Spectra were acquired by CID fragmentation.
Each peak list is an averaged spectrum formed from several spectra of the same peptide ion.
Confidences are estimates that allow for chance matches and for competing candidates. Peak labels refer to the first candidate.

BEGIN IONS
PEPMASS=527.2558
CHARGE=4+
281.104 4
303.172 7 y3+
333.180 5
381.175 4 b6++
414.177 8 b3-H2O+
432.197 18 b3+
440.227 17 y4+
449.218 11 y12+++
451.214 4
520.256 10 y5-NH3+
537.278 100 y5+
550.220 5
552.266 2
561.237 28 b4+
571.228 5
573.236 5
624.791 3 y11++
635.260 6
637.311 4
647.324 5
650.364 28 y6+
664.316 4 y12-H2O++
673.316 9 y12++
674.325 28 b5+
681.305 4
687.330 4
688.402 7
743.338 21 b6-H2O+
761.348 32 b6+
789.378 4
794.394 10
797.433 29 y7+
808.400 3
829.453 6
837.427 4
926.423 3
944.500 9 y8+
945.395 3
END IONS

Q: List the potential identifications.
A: FFHELSPGSC(+57.02)FFLPHGAR [0.99]

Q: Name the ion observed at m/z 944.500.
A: Ion: y8+. m/z: 944.500. Corresponds to the last 8 residues (FFLPHGAR), charge 1+.

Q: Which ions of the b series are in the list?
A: b3, b4, b5 and b6.